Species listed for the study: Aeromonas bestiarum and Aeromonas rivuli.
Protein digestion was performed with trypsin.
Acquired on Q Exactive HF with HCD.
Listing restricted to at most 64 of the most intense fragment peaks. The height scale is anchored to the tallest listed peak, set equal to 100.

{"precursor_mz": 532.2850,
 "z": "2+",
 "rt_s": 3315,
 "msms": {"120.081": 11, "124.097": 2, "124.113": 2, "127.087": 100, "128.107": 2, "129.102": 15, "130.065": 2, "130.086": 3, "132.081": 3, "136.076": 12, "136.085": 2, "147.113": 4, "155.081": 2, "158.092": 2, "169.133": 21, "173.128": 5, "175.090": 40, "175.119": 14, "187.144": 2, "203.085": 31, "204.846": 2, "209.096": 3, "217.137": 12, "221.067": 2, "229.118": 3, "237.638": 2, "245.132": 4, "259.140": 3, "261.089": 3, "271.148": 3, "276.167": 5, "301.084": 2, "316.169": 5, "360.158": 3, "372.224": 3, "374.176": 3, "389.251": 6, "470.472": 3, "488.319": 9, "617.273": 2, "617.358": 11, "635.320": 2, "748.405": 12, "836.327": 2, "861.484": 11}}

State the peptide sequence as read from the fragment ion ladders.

A neutral mass of 1062.555 Da follows from the precursor at m/z 532.2850 with charge 2+.

y ladder as read from the C-terminus, with water plus a proton (19.018) as the base:
y1 175.119: +156.101 = R
y2 276.167: +101.048 = T
y3 389.251: +113.084 = L/I
y4 488.319: +99.068 = V
y5 617.358: +129.039 = E
y6 748.405: +131.047 = M
y7 861.484: +113.079 = L/I
Final y -> MH+: 202.08 = a gap that fits A + M, or C + V, or D + S, or T + T (order open)

b ions, from the N-terminus, starting at a proton (1.007):
b2 203.085: +202.078 = a gap that fits A + M, or C + V, or D + S, or T + T (order open)
b3 316.169: +113.084 = L/I

Putting the steps together: [202.078]LMEVLTR. This is not a full sequence. Mass does not tell L from I, so L stands for either.

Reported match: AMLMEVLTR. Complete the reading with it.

Gap 202.078 -> AM (202.078)
Total: 1062.557 Da calculated, 1062.555 Da from the precursor.

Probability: 0.99
Identified fragments: a2 175.090, b2 203.085, y1 175.119, y6 748.405, y7 861.484, y5 617.358, y4 488.319, y3 389.251, y2 276.167, b3 316.169, y2-NH3 259.140, y3-NH3 372.224, internal MEV 360.158, internal LME 374.176, y1-NH3 158.092